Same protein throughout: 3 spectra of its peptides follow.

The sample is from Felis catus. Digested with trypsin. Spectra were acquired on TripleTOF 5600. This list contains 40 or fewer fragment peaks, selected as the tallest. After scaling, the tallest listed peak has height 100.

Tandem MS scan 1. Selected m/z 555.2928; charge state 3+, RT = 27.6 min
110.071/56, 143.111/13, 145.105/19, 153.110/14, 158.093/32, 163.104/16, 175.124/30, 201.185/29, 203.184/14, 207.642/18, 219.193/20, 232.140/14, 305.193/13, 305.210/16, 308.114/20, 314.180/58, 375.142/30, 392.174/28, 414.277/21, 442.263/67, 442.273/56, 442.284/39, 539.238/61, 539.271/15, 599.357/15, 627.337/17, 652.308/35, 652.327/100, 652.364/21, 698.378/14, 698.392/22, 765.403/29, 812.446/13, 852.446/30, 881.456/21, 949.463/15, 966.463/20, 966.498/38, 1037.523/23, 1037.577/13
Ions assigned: immonium H 110.071 | y1-NH3 158.093 | y2 232.140 | b3^2 314.180 | y3-NH3 375.142 | y3 392.174 | a1 414.277 | b1 442.273 | y4 539.238 | a3 599.357 | y5 652.327 | b4 698.392 | y6 765.403 | b5 812.446 | y7 852.446 | b6-H2O 881.456 | y8-NH3 949.463 | y8 966.498 | y9 1037.523
Ranked matches:
1) [iTRAQ8plex]-HNAANSILFC[Carbamidomethyl]GR | 0.99

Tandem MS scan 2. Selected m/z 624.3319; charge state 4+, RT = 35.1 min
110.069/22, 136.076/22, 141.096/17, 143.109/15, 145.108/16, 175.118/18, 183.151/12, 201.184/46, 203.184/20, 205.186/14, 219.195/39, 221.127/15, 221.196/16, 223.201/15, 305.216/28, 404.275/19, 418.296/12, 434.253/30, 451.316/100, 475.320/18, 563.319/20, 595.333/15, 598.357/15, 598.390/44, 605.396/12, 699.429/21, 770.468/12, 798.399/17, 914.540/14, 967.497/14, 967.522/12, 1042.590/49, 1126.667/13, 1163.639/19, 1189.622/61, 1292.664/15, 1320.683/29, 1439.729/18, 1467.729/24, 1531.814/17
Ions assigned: b1 434.253 | y1 451.316 | y2 598.390 | y3 699.429 | y4 770.468 | b10^2 798.399 | b5 914.540 | b6 1042.590 | b7 1189.622 | a8 1292.664 | b8 1320.683 | a9 1439.729 | b9 1467.729
Ranked matches:
1) [iTRAQ8plex]-EQRPVQM[Oxidation]MFQEATFK[iTRAQ8plex] | 0.85
2) [iTRAQ8plex]-EQRPVQMM[Oxidation]FQEATFK[iTRAQ8plex] | 0.10
The fragments leave the site open.

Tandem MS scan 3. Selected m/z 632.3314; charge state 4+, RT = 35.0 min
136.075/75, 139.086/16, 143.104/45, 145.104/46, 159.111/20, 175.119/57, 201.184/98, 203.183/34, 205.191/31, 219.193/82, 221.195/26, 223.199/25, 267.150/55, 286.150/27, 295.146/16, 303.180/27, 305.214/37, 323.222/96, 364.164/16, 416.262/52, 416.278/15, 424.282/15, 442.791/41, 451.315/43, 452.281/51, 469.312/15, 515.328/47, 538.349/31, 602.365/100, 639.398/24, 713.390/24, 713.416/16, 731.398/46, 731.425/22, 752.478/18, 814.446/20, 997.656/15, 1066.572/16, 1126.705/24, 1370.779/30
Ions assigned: immonium Y 136.075 | y1 175.119 | y2-NH3 286.150 | y2 303.180 | cleaved tag 305.214 | y3 416.262 | a1 424.282 | b2^2 442.791 | b1 452.281 | y4 515.328 | y5 602.365 | y6-H2O 713.390 | y6 731.398 | b3 997.656 | b4 1126.705 | b6 1370.779
Ranked matches:
1) [iTRAQ8plex]-FK[iTRAQ8plex]LEEDYDM[Oxidation]ESVLQR | 0.99

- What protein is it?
  Serpin domain-containing protein (SERPINB9, A0ABI7XTT4).

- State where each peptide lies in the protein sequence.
  EQRPVQMMFQEATFK (263-277), FKLEEDYDMESVLQR (344-358), HNAANSILFCGR (432-443).

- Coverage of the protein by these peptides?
  42 of 447 amino acid residues (9%).